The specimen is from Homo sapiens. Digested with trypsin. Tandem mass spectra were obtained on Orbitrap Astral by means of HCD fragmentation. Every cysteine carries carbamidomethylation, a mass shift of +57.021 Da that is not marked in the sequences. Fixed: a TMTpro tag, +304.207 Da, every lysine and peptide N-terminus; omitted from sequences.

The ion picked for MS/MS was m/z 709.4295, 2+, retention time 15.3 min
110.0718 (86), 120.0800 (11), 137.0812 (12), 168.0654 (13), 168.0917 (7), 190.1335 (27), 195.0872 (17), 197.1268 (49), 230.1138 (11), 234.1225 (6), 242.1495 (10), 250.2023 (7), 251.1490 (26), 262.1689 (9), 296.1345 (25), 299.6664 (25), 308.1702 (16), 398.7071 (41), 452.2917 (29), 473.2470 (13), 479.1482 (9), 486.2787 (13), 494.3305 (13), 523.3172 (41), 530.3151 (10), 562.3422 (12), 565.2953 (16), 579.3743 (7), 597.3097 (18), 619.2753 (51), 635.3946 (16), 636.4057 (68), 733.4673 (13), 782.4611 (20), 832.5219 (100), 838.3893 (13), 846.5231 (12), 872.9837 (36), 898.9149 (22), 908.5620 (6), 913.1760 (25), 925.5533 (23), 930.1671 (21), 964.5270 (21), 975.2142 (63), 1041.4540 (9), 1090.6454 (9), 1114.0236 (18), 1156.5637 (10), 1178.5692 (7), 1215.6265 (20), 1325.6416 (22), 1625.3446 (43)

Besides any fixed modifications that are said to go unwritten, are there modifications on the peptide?
No, there is none to report.

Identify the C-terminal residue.
L/I, leucine or isoleucine.

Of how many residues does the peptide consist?
It contains 10 residues.

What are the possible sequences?
FALPVLHGFI - 98%

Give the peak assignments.
y4 = 473.2470, y7 = 782.4611, b1 = 452.2917, b2 = 523.3172, b3 = 636.4057, b4 = 733.4673, b5 = 832.5219, int. LHG = 308.1702, immonium H = 110.0718, immonium F = 120.0800

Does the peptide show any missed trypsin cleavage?
None were missed.